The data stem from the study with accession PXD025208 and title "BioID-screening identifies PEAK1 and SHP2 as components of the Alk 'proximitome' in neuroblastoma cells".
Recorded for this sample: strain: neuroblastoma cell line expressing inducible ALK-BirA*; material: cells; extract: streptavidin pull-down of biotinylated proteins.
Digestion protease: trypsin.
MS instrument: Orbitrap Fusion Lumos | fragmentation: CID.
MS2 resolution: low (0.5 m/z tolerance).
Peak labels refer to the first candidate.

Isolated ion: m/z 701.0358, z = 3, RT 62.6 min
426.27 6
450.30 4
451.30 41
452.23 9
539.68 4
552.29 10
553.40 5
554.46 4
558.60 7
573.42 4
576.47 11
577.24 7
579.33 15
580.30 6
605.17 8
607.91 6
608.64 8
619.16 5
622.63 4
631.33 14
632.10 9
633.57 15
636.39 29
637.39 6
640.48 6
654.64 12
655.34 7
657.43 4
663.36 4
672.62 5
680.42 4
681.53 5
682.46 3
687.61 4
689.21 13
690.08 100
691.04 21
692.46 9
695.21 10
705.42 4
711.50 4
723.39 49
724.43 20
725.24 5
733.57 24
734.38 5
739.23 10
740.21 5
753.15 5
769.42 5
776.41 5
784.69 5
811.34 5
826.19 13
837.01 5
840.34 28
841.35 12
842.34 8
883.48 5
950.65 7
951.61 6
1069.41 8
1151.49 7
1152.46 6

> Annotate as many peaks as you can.
y1+: 451.30
y2+: 579.33
y3+: 636.39
y4+: 723.39
y6+: 950.65
y9++: 631.33
b4+: 739.23
b5+: 840.34
b8+: 1151.49
b8++: 576.47
b9++: 633.57
b10++: 690.08
b11++: 733.57
b13++: 826.19
y4-H2O+: 705.42
p-H2O+++: 695.21
y1+ isotope: 452.23
y2+ isotope: 580.30
y3+ isotope: 637.39
y4+ isotope: 724.43
b4+ isotope: 740.21
b5+ isotope: 841.35
b8+ isotope: 1152.46

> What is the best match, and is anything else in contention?
(tmtpro)-GC(mmts)EVTPDVNISGQK(tmtpro)
Confidence: near certain
Runners-up: n/a